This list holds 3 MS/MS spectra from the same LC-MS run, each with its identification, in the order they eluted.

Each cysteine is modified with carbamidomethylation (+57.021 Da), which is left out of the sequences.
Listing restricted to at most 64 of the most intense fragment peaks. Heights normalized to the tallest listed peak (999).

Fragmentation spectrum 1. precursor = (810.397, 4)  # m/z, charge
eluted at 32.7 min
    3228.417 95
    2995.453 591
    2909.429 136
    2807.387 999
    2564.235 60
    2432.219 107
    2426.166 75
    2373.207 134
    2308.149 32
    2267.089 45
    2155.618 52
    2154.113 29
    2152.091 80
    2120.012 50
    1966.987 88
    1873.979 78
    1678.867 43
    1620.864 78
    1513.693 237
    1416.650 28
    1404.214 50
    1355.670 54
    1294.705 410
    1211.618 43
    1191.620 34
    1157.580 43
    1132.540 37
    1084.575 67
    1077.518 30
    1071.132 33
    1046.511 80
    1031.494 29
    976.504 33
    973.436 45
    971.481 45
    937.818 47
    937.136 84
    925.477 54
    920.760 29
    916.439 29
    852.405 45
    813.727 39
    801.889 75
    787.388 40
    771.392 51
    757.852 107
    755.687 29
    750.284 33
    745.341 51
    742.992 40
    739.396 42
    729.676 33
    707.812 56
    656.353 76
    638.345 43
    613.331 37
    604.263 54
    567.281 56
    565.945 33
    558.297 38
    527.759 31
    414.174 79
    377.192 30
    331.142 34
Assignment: GWSTPPICSFTKGECHVPILEANVDAQPK 0.90
Calculated mass: 3237.5587 Da; Intensity explained: 46%; Protein's organism: Homo sapiens; Observed mass: 3237.559 Da
Assignments: 558.297 y5+ | 771.392 y7+ | 971.481 y9+ | 1084.575 y10+ | 1294.705 y12+ | 1355.670 y24++ | 2807.387 y25+ | 1404.214 y25++ | 331.142 b3+ | 2995.453 b27+ | 1031.494 b28+++ | 377.192 y7-H2O++ | 414.174 b4-H2O+ | 2564.235 b23-H2O+

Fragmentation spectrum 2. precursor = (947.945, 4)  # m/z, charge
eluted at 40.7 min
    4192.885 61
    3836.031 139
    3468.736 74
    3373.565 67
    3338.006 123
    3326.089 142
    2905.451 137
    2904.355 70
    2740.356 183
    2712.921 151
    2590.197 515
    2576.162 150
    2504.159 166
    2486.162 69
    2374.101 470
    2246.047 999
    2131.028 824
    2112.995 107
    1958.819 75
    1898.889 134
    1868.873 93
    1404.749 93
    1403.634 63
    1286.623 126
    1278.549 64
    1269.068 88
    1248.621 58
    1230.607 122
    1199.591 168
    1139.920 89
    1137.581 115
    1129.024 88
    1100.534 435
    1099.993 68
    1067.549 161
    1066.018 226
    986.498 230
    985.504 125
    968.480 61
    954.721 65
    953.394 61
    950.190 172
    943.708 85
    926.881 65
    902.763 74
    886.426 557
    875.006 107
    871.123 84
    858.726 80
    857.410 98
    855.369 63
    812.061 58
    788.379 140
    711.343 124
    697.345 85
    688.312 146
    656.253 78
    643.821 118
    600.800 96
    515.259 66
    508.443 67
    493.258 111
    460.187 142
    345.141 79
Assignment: TPEVTCVVVDVSQEDPEVQFNWYVDGVEVHNAK 0.90
Calculated mass: 3787.7676 Da; Intensity explained: 47%; Protein's organism: Homo sapiens; Observed mass: 3787.751 Da
Assignments: 968.480 y9+ | 1067.549 y10+ | 1230.607 y11+ | 2131.028 y18+ | 1066.018 y18++ | 2246.047 y19+ | 2590.197 y22+ | 886.426 b8+ | 985.504 b9+ | 1100.534 b10+ | 1199.591 b11+ | 1286.623 b12+ | 2112.995 y18-H2O+ | 2486.162 y21-NH3+ | 943.708 prec-NH3++++ | 345.141 SQE internal

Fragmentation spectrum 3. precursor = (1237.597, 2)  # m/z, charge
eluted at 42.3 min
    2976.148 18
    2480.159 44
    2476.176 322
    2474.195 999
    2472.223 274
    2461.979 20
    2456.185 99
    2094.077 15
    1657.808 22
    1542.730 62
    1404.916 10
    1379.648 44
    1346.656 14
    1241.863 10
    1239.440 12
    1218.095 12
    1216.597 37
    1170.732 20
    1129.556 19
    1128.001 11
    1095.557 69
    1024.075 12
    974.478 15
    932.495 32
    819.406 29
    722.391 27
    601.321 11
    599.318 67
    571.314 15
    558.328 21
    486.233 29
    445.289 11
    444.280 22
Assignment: GLEWIGYIYYSGSTYYNPSLK 0.90
Calculated mass: 2473.1842 Da; Intensity explained: 59%; Observed mass: 2473.179 Da
Assignments: 444.280 y4+ | 558.328 y5+ | 1129.556 y10+ | 1216.597 y11+ | 1379.648 y12+ | 1542.730 y13+ | 486.233 b4+ | 599.318 b5+ | 819.406 b7+ | 932.495 b8+ | 1095.557 b9+ | 2474.195 prec+

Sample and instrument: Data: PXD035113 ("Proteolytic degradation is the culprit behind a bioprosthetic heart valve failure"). Source species: Homo sapiens. Protein digestion was performed with trypsin. The data come from maXis.